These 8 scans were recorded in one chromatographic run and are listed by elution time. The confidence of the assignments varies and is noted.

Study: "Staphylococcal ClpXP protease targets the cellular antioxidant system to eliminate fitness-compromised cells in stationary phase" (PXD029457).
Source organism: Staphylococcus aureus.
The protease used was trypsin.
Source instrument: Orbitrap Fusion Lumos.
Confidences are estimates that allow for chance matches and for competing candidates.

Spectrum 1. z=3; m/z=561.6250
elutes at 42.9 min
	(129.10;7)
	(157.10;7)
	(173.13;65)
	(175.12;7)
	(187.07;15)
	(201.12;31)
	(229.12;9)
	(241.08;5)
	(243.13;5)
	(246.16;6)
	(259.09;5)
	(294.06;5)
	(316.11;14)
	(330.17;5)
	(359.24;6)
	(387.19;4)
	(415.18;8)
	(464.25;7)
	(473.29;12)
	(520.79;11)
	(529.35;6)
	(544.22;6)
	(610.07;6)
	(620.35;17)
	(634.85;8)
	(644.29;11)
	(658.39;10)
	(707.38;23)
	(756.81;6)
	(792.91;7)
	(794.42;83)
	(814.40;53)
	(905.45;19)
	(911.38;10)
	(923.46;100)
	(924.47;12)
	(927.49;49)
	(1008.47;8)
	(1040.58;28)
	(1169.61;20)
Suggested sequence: VGEEVEIIGLH[+57.0215]DTSK
Posterior probability: 0.60
Also possible: VGEEVEIIGLHD[+57.0215]TSK (confidence 0.10)
Same sequence; the site is what is uncertain.
Precursor neutral mass: 1681.853 Da
Peak identities (first sequence): 129.10 is a2, 157.10 is b2, 316.11 is internal GEE, 387.19 is a4, 415.18 is b4, 464.25 is y8^2, 520.79 is y9^2, 634.85 is y11^2, 644.29 is y5, 814.40 is y7, 927.49 is y8, 1040.58 is y9, 1169.61 is y10

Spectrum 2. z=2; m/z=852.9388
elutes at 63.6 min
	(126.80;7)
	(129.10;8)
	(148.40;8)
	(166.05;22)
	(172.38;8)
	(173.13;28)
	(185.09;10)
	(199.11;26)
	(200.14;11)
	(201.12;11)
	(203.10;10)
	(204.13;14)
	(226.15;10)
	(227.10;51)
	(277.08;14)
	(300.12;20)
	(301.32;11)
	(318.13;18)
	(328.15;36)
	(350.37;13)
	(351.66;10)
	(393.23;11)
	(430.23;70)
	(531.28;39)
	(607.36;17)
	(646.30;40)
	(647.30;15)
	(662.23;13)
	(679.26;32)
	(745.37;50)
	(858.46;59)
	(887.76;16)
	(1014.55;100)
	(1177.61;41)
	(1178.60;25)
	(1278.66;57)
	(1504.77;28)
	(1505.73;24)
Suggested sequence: SIPETYGVIVDTPEGK
Posterior probability: 0.99
Mods: none | Precursor mass error: +0.7 ppm | Precursor neutral mass: 1703.863 Da
Peak identities: 129.10 is y1-H2O, 173.13 is a2, 199.11 is internal TP, 201.12 is b2, 204.13 is y2, 227.10 is internal PE, 328.15 is internal PET, 430.23 is y4, 531.28 is y5, 646.30 is y6, 745.37 is y7, 858.46 is y8, 1014.55 is y10, 1177.61 is y11, 1278.66 is y12

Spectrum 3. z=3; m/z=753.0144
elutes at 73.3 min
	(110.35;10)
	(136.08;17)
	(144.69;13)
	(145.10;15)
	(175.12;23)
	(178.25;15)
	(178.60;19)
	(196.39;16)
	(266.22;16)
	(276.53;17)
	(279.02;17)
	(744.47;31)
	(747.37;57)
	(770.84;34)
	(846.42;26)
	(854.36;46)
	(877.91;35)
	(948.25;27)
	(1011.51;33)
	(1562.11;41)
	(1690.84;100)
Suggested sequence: ATDNTTIDIPEAM[+15.9949]VNTELDR, carrying a sodium ion in place of a proton (+21.982 Da) at an undetermined site
Posterior probability: 0.40
Precursor neutral mass: 2256.021 Da
Peak identities: 145.10 is a2, 175.12 is y1, 747.37 is y6, 770.84 is y13^2, 846.42 is y7, 854.36 is b8, 877.91 is y15^2

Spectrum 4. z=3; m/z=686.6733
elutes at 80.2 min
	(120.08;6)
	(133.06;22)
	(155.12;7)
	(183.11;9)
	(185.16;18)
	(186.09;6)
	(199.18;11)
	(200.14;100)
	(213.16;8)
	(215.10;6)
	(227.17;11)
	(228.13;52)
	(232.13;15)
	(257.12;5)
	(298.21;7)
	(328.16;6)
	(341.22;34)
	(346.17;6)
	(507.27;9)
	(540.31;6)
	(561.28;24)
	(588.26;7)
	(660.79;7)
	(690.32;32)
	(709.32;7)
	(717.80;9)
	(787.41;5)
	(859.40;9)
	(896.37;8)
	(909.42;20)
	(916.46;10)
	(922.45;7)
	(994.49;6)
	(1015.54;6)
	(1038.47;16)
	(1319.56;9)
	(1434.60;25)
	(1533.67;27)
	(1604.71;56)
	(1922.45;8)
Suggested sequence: NILIAVDGSHEAEW[+15.9949]AFNR
Posterior probability: 0.70
Precursor neutral mass: 2056.998 Da
Peak identities: 120.08 is F immonium, 199.18 is internal IL-CO, 200.14 is a2, 215.10 is internal VD, 227.17 is internal IL, 228.13 is b2, 298.21 is internal LIA, 341.22 is b3, 507.27 is y4, 588.26 is y9^2, 717.80 is y12^2, 859.40 is y15^2, 909.42 is y7, 1038.47 is y8, 1434.60 is y12, 1533.67 is y13, 1604.71 is y14

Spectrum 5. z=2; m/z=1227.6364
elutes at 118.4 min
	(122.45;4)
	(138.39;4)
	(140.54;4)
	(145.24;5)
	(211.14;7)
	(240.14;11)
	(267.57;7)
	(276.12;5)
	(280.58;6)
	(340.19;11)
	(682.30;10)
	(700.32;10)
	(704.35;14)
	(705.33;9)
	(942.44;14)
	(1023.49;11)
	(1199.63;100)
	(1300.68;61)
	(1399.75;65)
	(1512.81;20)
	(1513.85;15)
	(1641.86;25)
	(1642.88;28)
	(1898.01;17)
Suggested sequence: PLETDGSIEIVTPGSEEALEVLR
Posterior probability: 0.90
Mods: none | Precursor mass error: +1.8 ppm | Precursor neutral mass: 2453.258 Da
Peak identities: 211.14 is b2, 340.19 is b3, 682.30 is b7-H2O, 700.32 is b7, 942.44 is b9, 1199.63 is y11, 1300.68 is y12, 1399.75 is y13, 1512.81 is y14, 1641.86 is y15

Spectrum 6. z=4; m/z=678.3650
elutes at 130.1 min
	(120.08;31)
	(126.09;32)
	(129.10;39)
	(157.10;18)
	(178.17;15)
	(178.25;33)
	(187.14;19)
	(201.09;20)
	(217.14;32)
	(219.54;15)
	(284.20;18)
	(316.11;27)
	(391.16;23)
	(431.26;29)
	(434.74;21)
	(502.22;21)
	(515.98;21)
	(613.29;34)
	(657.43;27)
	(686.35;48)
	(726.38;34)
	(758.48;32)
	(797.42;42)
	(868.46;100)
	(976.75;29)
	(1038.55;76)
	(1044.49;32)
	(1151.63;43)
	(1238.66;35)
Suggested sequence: FGADVITILGVAEDASIK[+42.0106]AAIEEAHK
Posterior probability: 0.40
Precursor neutral mass: 2709.431 Da
Peak identities: 120.08 is F immonium, 126.09 is K(ac)-NH3 immonium, 129.10 is y1-H2O, 157.10 is internal GV, 201.09 is internal AE, 284.20 is internal IK[+42.0106], 316.11 is internal AED, 391.16 is b4, 434.74 is y8^2, 613.29 is y5, 686.35 is b7-H2O, 726.38 is y6, 797.42 is y7, 868.46 is y8, 1038.55 is y9, 1151.63 is y10, 1238.66 is y11

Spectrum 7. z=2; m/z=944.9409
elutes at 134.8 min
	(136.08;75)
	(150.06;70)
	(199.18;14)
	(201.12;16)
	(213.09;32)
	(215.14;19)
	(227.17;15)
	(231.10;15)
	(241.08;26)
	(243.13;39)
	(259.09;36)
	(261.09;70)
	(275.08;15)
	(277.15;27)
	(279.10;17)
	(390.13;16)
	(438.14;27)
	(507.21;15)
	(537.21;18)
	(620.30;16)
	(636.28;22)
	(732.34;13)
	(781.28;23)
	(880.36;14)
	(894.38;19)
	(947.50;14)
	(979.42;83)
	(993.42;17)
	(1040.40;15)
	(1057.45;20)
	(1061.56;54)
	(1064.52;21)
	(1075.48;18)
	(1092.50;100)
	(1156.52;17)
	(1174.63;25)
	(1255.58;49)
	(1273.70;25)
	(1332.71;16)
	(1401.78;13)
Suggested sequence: VVC[+57.0215]NYLDDIYLIEEM
Posterior probability: 0.90
Mods: carbamidomethylation on C3 | Precursor mass error: +2.0 ppm | Precursor neutral mass: 1887.867 Da
Peak identities: 136.08 is Y immonium, 150.06 is y1, 199.18 is internal LI-CO, 215.14 is internal IE-CO, 227.17 is internal LI, 231.10 is internal EE-CO, 241.08 is internal EE-H2O, 243.13 is internal IE, 259.09 is internal EE, 261.09 is y2-H2O, 275.08 is internal C[+57.0215]N, 277.15 is internal YL, 279.10 is y2, 390.13 is y3-H2O, 438.14 is internal C[+57.0215]NY, 507.21 is internal YLDD, 537.21 is internal VC[+57.0215]NY, 636.28 is b5, 732.34 is b6-NH3, 979.42 is b8, 1075.48 is b9-NH3, 1092.50 is b9, 1255.58 is b10

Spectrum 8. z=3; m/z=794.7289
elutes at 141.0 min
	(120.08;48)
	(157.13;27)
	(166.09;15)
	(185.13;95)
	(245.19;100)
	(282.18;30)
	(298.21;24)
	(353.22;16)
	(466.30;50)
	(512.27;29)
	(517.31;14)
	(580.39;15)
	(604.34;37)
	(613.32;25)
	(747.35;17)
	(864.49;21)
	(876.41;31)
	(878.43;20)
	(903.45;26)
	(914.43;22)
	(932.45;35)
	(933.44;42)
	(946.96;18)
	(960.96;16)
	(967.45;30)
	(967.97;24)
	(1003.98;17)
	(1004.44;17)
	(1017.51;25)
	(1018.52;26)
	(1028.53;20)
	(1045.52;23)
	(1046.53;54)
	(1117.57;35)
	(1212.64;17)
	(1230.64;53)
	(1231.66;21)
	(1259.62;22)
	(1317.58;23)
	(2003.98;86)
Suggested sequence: AILAARRAFESGEW[+31.9898]SQETAEK
Posterior probability: 0.30
Precursor neutral mass: 2381.165 Da
Peak identities: 120.08 is F immonium, 157.13 is a2, 185.13 is b2, 298.21 is b3, 903.45 is b16^2, 967.97 is b17^2